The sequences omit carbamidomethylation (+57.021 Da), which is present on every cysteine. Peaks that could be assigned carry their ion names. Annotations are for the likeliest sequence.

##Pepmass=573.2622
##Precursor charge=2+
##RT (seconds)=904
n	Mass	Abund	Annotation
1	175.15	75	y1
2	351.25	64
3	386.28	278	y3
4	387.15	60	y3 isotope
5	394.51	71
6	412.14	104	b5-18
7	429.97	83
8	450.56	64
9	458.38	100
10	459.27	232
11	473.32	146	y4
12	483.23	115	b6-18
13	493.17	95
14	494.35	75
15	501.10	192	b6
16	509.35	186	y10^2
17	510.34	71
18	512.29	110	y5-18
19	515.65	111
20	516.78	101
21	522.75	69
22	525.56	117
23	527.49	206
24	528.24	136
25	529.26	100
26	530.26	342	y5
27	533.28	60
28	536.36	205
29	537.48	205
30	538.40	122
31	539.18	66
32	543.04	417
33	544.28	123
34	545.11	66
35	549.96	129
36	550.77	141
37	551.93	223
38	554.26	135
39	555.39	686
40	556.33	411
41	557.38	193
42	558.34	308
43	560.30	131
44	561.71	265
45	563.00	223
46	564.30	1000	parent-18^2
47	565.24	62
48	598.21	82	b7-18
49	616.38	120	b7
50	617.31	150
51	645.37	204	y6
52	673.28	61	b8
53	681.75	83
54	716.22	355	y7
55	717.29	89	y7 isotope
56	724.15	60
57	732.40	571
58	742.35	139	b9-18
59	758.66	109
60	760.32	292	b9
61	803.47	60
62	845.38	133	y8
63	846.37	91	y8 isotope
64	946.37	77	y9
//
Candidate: GAATEADGSPNR (99%)
Modifications: none
Molecular formula: C44H72N16O20
Share of listed intensity explained: 38%
Backbone bonds with an ion: 9 of 11
From protein: Glutamine synthetase (glnA1, P9WN39)
Location: 165-176
Organism: Mycobacterium tuberculosis
Neutral mass: 1144.510 Da
Residues the ladder does not order: G1-A2, P10-N11

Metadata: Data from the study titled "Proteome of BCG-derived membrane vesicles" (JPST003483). Sample source (organism): Mycobacterium tuberculosis variant bovis BCG. Experimental condition: strain: BCG; material: membrane vesicles; extract: SDS-PAGE in-gel tryptic digest. Proteolysis: trypsin. What were the spectra measured on? LTQ Orbitrap Velos Pro. Fragment m/z values are accurate only to about 0.5.